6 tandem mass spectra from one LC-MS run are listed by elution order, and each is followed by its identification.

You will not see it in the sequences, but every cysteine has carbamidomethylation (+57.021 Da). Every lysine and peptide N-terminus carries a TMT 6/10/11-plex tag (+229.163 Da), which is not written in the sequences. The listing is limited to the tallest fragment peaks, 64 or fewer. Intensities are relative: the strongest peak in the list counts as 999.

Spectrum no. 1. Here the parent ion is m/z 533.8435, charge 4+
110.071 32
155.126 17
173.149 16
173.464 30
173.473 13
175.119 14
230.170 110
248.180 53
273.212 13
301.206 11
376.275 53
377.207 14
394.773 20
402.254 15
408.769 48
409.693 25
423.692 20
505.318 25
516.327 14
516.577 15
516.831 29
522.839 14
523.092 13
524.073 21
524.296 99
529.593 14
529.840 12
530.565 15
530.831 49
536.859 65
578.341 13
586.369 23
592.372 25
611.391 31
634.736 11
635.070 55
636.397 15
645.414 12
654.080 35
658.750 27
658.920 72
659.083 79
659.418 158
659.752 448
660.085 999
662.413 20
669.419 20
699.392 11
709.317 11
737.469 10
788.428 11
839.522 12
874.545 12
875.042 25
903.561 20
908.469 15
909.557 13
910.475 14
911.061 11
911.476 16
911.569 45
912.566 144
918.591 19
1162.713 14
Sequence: ATGKPFPIKEK
Reliability: probable, 90%
Mods: only the fixed ones
Calculated monoisotopic mass: 2131.3540 Da
Explained peaks: y(1) +K at 376.275, y(2) +E at 505.318, y(5)^2 +PIK at 536.859, y(7)^2 +PF at 658.920, y(10)^3 +TGK at 611.391, b(1) +A at 301.206, b(2) +T at 402.254, b(4)^2 +GK at 408.769, b(6)^2 +PF at 530.831, b(10)^3 at 586.369, a(1) at 273.212, parent-NH3^4 at 529.593, whole tag at 230.170, parent-NH3^4 13C at 529.840

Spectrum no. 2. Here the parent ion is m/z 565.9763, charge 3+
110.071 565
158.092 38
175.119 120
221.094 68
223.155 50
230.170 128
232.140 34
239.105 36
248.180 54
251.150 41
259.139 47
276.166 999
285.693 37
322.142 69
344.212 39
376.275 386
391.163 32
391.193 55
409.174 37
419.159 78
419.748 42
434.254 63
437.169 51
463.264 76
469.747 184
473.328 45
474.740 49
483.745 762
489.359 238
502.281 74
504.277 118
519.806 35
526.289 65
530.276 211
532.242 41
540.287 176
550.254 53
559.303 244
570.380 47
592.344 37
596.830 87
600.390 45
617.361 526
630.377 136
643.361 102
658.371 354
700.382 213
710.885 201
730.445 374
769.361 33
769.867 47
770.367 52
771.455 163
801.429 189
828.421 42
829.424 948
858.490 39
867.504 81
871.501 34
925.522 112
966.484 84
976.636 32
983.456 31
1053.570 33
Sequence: NGELGEHILLDTR
Reliability: confident, 99%
Mods: only the fixed ones
Calculated monoisotopic mass: 1694.9154 Da
Explained peaks: y(1) +R at 175.119, y(2) +T at 276.166, y(3) +D at 391.193, y(4) +L at 504.277, y(5) +L at 617.361, y(6) +I at 730.445, y(7) +H at 867.504, y(7)^2 at 434.254, y(9) +GE at 1053.570, b(1) +N at 344.212, b(3) +GE at 530.276, b(4) +L at 643.361, b(5) +G at 700.382, b(6) +E at 829.424, b(7) +H at 966.484, b(7)^2 at 483.745, b(8)^2 +I at 540.287, b(9)^2 +L at 596.830, b(11)^2 +LD at 710.885, y(1)-NH3 at 158.092, y(2)-NH3 at 259.139, b(7)-H2O^2 at 474.740, a(3) at 502.281, a(6) at 801.429, int HI-CO at 223.155, int HI at 251.150, H immonium at 110.071, whole tag at 230.170

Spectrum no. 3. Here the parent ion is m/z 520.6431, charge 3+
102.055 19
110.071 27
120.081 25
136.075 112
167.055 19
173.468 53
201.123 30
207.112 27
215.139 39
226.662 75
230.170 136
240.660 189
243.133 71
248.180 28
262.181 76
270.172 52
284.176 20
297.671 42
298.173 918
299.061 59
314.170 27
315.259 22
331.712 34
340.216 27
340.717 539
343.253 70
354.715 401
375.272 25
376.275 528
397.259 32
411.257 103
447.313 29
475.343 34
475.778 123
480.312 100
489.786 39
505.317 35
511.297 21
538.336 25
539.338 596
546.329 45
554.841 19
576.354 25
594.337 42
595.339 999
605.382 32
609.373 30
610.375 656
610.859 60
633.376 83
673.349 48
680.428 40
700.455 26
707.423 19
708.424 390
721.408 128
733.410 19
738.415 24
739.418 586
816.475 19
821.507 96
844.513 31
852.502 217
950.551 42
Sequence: LHDILEAYK
Reliability: confident, 99%
Mods: only the fixed ones
Calculated monoisotopic mass: 1558.9125 Da
Explained peaks: y(1) +K at 376.275, y(2) +Y at 539.338, y(2)^2 at 270.172, y(3) +A at 610.375, y(4) +E at 739.418, y(5) +L at 852.502, b(1) +L at 343.253, b(2) +H at 480.312, b(2)^2 at 240.660, b(3) +D at 595.339, b(3)^2 at 298.173, b(4) +I at 708.424, b(4)^2 at 354.715, b(5) +L at 821.507, b(5)^2 at 411.257, b(6) +E at 950.551, b(6)^2 at 475.778, b(7)^2 +A at 511.297, y(4)-H2O at 721.408, a(1) at 315.259, a(4) at 680.428, int LE-CO at 215.139, int LE at 243.133, int LEA at 314.170, E immonium at 102.055, H immonium at 110.071, Y immonium at 136.075, whole tag at 230.170

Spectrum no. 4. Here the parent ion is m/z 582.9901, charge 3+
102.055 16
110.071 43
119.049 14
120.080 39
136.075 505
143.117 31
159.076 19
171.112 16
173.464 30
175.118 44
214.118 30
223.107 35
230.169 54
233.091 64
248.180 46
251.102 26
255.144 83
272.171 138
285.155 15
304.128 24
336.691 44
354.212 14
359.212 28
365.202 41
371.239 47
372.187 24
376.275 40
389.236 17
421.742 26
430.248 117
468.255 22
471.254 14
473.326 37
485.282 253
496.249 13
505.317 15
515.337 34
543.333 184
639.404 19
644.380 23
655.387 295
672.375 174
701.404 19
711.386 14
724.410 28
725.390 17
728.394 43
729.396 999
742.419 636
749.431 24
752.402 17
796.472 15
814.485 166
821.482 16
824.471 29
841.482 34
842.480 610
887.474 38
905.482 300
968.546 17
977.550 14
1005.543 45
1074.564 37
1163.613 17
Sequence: EALEGLYSAVNVPR
Reliability: confident, 99%
Mods: only the fixed ones
Calculated monoisotopic mass: 1745.9515 Da
Explained peaks: y(1) +R at 175.118, y(2) +P at 272.171, y(3) +V at 371.239, y(4) +N at 485.282, y(6) +AV at 655.387, y(7) +S at 742.419, y(8) +Y at 905.482, b(1) +E at 359.212, b(2) +A at 430.248, b(3) +L at 543.333, b(4) +E at 672.375, b(5) +G at 729.396, b(6) +L at 842.480, b(7) +Y at 1005.543, b(9) +SA at 1163.613, y(2)-NH3 at 255.144, y(3)-NH3 at 354.212, y(4)-NH3 at 468.255, y(7)-H2O at 724.410, y(7)-NH3 at 725.390, y(8)-H2O at 887.474, b(5)-H2O at 711.386, b(6)-H2O at 824.471, b(8)-H2O at 1074.564, a(3) at 515.337, a(4) at 644.380, a(5) at 701.404, a(6) at 814.485, a(7) at 977.550, int GL-CO at 143.117, int SA at 159.076, int GL at 171.112, int VN at 214.118, int YS-CO at 223.107, int YS-H2O at 233.091, int YS at 251.102, int AVN at 285.155, int SAVN at 372.187, E immonium at 102.055, Y immonium at 136.075, whole tag at 230.169

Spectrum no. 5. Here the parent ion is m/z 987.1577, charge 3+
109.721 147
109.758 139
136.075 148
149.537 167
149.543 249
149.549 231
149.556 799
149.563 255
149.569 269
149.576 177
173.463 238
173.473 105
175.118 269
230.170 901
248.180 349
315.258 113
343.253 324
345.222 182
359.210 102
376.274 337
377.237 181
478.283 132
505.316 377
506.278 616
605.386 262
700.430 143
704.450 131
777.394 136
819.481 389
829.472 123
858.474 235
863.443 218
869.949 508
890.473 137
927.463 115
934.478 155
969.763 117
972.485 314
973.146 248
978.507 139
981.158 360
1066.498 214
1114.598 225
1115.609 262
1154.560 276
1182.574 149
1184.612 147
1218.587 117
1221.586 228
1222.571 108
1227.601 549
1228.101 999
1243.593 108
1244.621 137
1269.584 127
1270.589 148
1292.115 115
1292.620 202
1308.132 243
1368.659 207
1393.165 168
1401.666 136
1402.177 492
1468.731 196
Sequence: FEPSSLSEDTSTTFTRDELLEIGR
Reliability: probable, 90%
Mods: only the fixed ones
Calculated monoisotopic mass: 2958.4661 Da
Explained peaks: y(1) +R at 175.118, y(3) +IG at 345.222, y(6) +LLE at 700.430, y(7) +E at 829.472, y(15)^2 at 869.949, y(16)^2 +D at 927.463, y(22)^2 at 1227.601, y(23)^2 +E at 1292.115, b(1) +F at 377.237, b(2) +E at 506.278, b(5) +PSS at 777.394, b(6) +L at 890.473, b(9) +SED at 1221.586, b(20)^2 at 1243.593, b(21)^2 +E at 1308.132, b(23)^2 +IG at 1393.165, y(10)-NH3 at 1184.612, y(22)-H2O^2 at 1218.587, a(2) at 478.283, parent-H2O^3 at 981.158, whole tag at 230.170, y(22)^2 13C at 1228.101, y(23)^2 13C at 1292.620

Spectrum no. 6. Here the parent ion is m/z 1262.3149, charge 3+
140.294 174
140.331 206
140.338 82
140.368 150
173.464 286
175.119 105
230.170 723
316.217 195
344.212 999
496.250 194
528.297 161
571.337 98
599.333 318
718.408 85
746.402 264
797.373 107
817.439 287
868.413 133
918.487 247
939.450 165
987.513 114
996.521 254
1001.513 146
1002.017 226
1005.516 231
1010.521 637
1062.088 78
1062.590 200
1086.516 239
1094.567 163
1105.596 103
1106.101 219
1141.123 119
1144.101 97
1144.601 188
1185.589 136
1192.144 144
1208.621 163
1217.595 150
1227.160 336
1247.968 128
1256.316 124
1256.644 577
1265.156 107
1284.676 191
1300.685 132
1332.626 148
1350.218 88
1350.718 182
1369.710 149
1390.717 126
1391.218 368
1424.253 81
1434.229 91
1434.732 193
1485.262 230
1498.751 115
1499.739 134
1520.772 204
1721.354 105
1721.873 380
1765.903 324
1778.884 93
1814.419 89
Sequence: NPSAFATSPDDATASKPAVELAVFAAATESFSR
Reliability: confident, 99%
Mods: only the fixed ones
Calculated monoisotopic mass: 3783.9361 Da
Explained peaks: y(1) +R at 175.119, y(4) +SFS at 496.250, y(7) +ATE at 797.373, y(8) +A at 868.413, y(9) +A at 939.450, y(10) +F at 1086.516, y(11) +V at 1185.589, y(13) +LA at 1369.710, y(14) +E at 1498.751, y(17) +PAV at 1765.903, y(18)^2 +K at 1062.088, y(19)^2 +S at 1105.596, y(20)^2 +A at 1141.123, y(22)^2 +AT at 1227.160, y(23)^2 +D at 1284.676, y(25)^2 +PD at 1390.717, y(26)^2 +S at 1434.229, y(32)^2 at 1721.354, b(1) +N at 344.212, b(3) +PS at 528.297, b(4) +A at 599.333, b(5) +F at 746.402, b(6) +A at 817.439, b(7) +T at 918.487, b(8) +S at 1005.516, b(10) +PD at 1217.595, b(11) +D at 1332.626, b(16)^2 at 1010.521, b(18)^2 +PA at 1094.567, b(19)^2 +V at 1144.101, b(20)^2 +E at 1208.621, b(21)^2 +L at 1265.156, b(22)^2 +A at 1300.685, b(23)^2 +V at 1350.218, b(8)-H2O at 987.513, b(16)-H2O^2 at 1001.513, b(16)-NH3^2 at 1002.017, a(1) at 316.217, a(4) at 571.337, a(5) at 718.408, parent-H2O^3 at 1256.316, whole tag at 230.170, y(19)^2 13C at 1106.101, b(19)^2 13C at 1144.601, b(23)^2 13C at 1350.718, y(25)^2 13C at 1391.218, y(26)^2 13C at 1434.732

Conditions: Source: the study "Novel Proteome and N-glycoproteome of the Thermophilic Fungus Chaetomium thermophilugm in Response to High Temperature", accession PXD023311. The material is from Thermochaetoides thermophila. Protease: trypsin. Data were collected with HCD fragmentation on Q Exactive Plus.